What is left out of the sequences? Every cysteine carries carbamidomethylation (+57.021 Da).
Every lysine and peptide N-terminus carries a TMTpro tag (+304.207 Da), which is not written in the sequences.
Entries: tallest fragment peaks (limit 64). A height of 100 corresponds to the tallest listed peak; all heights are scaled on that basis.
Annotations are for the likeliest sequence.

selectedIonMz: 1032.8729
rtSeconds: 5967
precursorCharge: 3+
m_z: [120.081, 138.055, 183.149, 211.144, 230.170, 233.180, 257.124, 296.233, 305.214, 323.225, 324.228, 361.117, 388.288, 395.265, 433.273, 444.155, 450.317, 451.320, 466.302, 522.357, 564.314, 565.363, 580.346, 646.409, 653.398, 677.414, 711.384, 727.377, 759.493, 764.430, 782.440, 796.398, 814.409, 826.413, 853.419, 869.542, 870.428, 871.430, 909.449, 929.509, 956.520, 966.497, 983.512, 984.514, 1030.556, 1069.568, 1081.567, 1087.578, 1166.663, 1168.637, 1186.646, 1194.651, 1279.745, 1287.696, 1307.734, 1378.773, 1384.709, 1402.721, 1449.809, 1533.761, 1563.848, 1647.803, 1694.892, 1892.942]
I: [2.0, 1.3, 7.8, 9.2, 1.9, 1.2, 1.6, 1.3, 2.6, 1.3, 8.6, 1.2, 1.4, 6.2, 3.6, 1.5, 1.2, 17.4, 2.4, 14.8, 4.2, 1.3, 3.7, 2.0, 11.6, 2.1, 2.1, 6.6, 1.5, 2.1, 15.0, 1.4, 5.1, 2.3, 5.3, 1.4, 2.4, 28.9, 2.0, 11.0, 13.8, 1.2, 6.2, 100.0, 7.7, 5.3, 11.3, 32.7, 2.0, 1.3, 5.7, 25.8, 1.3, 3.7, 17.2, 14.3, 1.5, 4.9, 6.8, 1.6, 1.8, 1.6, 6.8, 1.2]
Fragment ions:
- 451.320: y1 +K
- 522.357: y2 +A
- 653.398: y3 +M
- 782.440: y4 +E
- 929.509: y5 +F
- 1030.556: y6 +T
- 1087.578: y7 +G
- 1186.646: y8 +V
- 1287.696: y9 +T
- 1402.721: y10 +D
- 1533.761: y11 +M
- 1647.803: y12 +N
- 433.273: b1 +Q
- 564.314: b2 +M
- 727.377: b3 +Y
- 814.409: b4 +S
- 871.430: b5 +G
- 984.514: b6 +I
- 1081.567: b7 +P
- 1194.651: b8 +I
- 1307.734: b9 +I
- 1378.773: b10 +A
- 1449.809: b11 +A
- 1563.848: b12 +N
- 1694.892: b13 +M
- 764.430: y4-H2O
- 1069.568: y7-H2O
- 1168.637: y8-H2O
- 1384.709: y10-H2O
- 796.398: b4-H2O
- 853.419: b5-H2O
- 966.497: b6-H2O
- 1892.942: b15-H2O
- 956.520: a6
- 1166.663: a8
- 1279.745: a9
- 183.149: internal IP-CO
- 211.144: internal IP
- 257.124: internal AAN
- 324.228: internal IPI
- 361.117: internal NMD
- 395.265: internal PIIA
- 466.302: internal PIIAA
- 580.346: internal PIIAAN
- 120.081: imm F
- 305.214: cleaved tag
Peptide candidates:
1. QMYSGIPIIAANMDTVGTFEMAK 99%
Mods: only the fixed ones
Chemical formula: C125[13C]14H224N28[15N]4O40S3
Calculated monoisotopic mass: 3095.5991 Da
Error: -0.7 ppm
Cleavages seen: 22 of 22
Measured neutral mass: 3095.597 Da

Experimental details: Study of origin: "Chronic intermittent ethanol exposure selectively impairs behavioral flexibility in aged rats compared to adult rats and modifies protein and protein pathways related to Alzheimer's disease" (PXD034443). Sampled organism(s): Rattus norvegicus. The sample: material: hippocampus; time: aged (70 weeks old at start); tmt mix: ethanol gavage and water gavage rats; fraction: 11. For digestion, trypsin was used. Run on Q Exactive HF.